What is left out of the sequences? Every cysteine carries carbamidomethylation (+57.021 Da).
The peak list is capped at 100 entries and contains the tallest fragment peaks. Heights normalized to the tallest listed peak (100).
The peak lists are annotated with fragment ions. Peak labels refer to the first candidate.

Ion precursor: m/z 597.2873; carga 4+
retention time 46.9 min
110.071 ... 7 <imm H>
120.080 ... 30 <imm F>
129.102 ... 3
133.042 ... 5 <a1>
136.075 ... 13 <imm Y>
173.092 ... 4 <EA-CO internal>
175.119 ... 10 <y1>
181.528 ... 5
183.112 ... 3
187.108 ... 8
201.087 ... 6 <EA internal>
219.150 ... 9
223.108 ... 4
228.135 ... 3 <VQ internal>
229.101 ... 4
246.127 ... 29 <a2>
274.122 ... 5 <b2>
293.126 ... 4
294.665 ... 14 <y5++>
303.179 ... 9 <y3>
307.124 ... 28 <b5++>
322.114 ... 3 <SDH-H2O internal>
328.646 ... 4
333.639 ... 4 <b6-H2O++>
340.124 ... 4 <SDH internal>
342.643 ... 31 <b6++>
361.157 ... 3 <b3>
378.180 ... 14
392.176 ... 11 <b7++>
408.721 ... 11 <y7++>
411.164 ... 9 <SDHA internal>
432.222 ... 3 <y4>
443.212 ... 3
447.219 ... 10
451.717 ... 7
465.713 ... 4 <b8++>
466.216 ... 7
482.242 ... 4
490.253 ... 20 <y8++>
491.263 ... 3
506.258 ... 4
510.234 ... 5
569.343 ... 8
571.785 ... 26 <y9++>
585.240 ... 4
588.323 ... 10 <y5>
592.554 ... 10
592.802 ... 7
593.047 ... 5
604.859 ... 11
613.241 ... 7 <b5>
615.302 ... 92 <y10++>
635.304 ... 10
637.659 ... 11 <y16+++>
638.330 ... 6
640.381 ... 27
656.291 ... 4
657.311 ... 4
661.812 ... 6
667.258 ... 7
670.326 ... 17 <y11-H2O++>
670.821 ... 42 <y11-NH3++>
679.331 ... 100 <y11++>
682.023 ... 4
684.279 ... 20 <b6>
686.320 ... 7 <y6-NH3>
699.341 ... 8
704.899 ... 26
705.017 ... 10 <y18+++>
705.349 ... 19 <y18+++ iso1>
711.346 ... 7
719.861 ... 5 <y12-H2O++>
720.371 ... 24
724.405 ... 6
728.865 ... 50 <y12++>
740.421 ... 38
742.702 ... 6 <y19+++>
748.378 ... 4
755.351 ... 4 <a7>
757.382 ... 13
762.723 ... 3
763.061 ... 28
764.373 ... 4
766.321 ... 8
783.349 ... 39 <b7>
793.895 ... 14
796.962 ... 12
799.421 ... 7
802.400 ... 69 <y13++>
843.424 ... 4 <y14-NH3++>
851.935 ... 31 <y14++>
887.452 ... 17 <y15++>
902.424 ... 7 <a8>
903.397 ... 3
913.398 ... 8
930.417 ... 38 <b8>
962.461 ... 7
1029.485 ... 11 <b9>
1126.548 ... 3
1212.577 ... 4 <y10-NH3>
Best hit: CLSDHAVFVQSYYLDREAGR
Estimated confidence: 99%
Modified residues: only the fixed ones
Monoisotopic mass: 2385.1172 Da
Error: +1.2 ppm
Share of listed intensity explained: 68%
Bonds covered: 17 of 19
Taxon: Homo sapiens
Precursor neutral mass: 2385.120 Da
Stretches of unproven order: L14-D15, A18-G19

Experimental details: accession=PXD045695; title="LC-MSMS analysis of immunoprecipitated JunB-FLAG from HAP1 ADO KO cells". Sample from Homo sapiens. The digestion used trypsin. MS/MS on Orbitrap Eclipse, fragmentation by HCD.